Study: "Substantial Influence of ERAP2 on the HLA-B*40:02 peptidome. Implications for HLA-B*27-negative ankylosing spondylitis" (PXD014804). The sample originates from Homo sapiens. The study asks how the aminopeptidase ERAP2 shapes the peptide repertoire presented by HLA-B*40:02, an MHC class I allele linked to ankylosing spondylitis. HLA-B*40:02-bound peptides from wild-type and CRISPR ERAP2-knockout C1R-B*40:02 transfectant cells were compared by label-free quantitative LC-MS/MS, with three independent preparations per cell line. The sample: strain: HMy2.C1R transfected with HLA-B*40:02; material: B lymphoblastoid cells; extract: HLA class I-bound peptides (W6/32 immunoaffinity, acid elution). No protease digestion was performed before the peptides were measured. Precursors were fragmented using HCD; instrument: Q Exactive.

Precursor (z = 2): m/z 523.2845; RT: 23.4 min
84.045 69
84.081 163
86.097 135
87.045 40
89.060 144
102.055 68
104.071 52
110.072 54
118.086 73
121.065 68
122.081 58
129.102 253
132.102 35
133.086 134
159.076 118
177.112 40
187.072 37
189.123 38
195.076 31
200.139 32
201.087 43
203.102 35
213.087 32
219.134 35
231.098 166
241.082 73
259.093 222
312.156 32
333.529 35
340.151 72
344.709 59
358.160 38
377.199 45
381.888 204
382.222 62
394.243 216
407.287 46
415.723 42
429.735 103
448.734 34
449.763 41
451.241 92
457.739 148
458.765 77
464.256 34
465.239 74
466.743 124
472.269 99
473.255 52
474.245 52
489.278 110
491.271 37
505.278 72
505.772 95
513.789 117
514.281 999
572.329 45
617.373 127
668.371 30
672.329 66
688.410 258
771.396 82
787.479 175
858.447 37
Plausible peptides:
#1 EEVAKRNSL [0.99]
Molecular formula: C43H76N14O16
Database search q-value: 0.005
Protein match: Cytochrome b5 type B (CYB5B, O43169)
Protein positions: 30-38
Taxon: Homo sapiens
Neutral mass: 1044.554 Da
Fragment annotation:
- 514.28: prec-H2O++
- 688.41: y(6)
- 259.09: b(2)
- 394.24: y(7)++
- 787.48: y(7)
- 231.10: a(2)
- 84.08: imm K-NH3
- 457.74: b(8)++
- 86.10: imm L/I
- 617.37: y(5)
- 489.28: y(4)
- 458.77: y(8)++
- 241.08: b(2)-H2O
- 340.15: b(3)-H2O
- 84.05: imm E-H2O
- 102.06: a(1)
- 344.71: y(6)++
- 449.76: y(8)-H2O++
- 358.16: b(3)
- 132.10: y(1)
- 219.13: y(2)
- 448.73: b(8)-H2O++
- 200.14: int AK